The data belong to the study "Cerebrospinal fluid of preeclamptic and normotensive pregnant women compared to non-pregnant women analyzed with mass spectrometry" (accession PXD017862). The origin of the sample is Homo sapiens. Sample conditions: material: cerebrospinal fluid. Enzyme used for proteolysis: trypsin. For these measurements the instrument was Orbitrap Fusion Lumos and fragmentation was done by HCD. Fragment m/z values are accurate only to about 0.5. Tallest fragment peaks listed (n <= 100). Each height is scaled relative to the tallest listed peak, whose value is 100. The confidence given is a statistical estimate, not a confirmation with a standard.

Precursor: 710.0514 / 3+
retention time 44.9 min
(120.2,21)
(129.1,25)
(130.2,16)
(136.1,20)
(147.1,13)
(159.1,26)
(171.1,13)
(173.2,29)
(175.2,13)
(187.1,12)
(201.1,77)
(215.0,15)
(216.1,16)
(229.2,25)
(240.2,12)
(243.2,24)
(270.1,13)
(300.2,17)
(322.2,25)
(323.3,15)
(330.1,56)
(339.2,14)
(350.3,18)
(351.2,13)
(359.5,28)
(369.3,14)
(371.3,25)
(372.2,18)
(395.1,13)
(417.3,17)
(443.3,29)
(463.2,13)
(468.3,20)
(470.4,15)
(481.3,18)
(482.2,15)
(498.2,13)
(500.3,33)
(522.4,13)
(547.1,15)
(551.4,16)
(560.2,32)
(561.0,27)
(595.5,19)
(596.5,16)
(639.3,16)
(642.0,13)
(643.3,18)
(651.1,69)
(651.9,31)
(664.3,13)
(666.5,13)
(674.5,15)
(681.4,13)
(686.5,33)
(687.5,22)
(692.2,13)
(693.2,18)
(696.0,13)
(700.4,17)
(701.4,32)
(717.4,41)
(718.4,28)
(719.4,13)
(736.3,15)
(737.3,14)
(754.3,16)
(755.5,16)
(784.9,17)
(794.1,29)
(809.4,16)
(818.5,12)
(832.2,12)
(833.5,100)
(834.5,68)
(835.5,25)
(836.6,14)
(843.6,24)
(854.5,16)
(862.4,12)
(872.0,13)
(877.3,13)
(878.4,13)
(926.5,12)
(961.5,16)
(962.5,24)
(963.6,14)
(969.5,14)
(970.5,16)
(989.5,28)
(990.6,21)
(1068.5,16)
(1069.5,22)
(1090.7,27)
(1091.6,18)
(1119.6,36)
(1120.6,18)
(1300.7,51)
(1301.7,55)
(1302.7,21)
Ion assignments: 175.2 [y1 +R], 371.3 [y3 +PV], 470.4 [y4 +V], 833.5 [y7 +PQ[+0.9840]H], 417.3 [y7²⁺], 989.5 [y9 +GV], 1090.7 [y10 +T], 1300.7 [y12 +PL], 651.1 [y12²⁺], 686.5 [y13²⁺ +A], 794.1 [y15²⁺ +NT], 843.6 [y16²⁺ +V], 201.1 [b2 +AE], 330.1 [b3 +E], 443.3 [b4 +L], 639.3 [b6-NH3 or b13-H2O²⁺], 834.5 [y7 13C], 990.6 [y9 13C], 1091.6 [y10 13C]
Sequences that fit:
* AEELVNTAPLTGVPQ[+0.9840]HVPVR (95%)
Formula: C94H154N26O30
Error: -0.0 ppm
Share of listed intensity explained: 32%
Bond coverage: 12 of 19
Protein match: Transmembrane protein 132A (TMEM132A, Q24JP5)
Taxon: Homo sapiens
Precursor neutral mass: 2127.132 Da
Residues whose order the peaks leave open: A1-E2, N6-T7, P9-L10, G12-V13, P14-H16, P18-V19